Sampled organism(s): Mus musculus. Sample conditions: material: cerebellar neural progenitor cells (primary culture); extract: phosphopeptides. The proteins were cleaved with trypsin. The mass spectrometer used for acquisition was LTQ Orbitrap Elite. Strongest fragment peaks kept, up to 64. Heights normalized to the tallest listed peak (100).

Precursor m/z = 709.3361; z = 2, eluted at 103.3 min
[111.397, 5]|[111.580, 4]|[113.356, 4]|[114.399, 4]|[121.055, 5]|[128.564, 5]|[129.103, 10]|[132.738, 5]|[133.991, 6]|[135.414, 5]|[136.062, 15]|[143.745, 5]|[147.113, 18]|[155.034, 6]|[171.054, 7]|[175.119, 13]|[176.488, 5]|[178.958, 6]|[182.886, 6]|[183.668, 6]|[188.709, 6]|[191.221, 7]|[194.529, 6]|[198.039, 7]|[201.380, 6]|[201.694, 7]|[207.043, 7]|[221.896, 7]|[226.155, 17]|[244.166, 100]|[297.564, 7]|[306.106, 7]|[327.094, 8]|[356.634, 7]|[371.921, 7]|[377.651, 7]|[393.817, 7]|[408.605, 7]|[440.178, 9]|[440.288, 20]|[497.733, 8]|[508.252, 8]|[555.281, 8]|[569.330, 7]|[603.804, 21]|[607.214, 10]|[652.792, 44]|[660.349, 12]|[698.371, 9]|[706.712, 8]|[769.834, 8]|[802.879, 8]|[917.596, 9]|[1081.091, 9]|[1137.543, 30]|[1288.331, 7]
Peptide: IPS(+79.97)DNLEEPVPK
How sure: secure
Molecular formula: C59H97N14O24P; Calculated monoisotopic mass: 1416.6538 Da; Cleavages seen: 7 of 11; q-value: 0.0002; Protein: Activity-dependent neuroprotector homeobox protein (Adnp, Q9Z103); Location: 902-913; Measured neutral mass: 1416.658 Da; Order not fixed by the main ion series: P2-N5, P9-V10
Fragment matches:
[111.397, 5] = ?|[111.580, 4] = ?|[113.356, 4] = ?|[114.399, 4] = ?|[121.055, 5] = ?|[128.564, 5] = ?|[129.103, 10] = y(1)-H2O|[132.738, 5] = ?|[133.991, 6] = ?|[135.414, 5] = ?|[136.062, 15] = ?|[143.745, 5] = ?|[147.113, 18] = y(1)|[155.034, 6] = ?|[171.054, 7] = ?|[175.119, 13] = ?|[176.488, 5] = ?|[178.958, 6] = ?|[182.886, 6] = ?|[183.668, 6] = ?|[188.709, 6] = ?|[191.221, 7] = ?|[194.529, 6] = ?|[198.039, 7] = ?|[201.380, 6] = ?|[201.694, 7] = ?|[207.043, 7] = ?|[221.896, 7] = ?|[226.155, 17] = y(2)-H2O|[244.166, 100] = y(2)|[297.564, 7] = ?|[306.106, 7] = ?|[327.094, 8] = ?|[356.634, 7] = ?|[371.921, 7] = ?|[377.651, 7] = ?|[393.817, 7] = ?|[408.605, 7] = ?|[440.178, 9] = ?|[440.288, 20] = y(4)|[497.733, 8] = ?|[508.252, 8] = ?|[555.281, 8] = y(10)-H3PO4++|[569.330, 7] = y(5)|[603.804, 21] = y(11)-H3PO4++|[607.214, 10] = b(5)|[652.792, 44] = y(11)++|[660.349, 12] = parent-H3PO4++|[698.371, 9] = y(6)|[706.712, 8] = ?|[769.834, 8] = ?|[802.879, 8] = ?|[917.596, 9] = ?|[1081.091, 9] = ?|[1137.543, 30] = ?|[1288.331, 7] = ?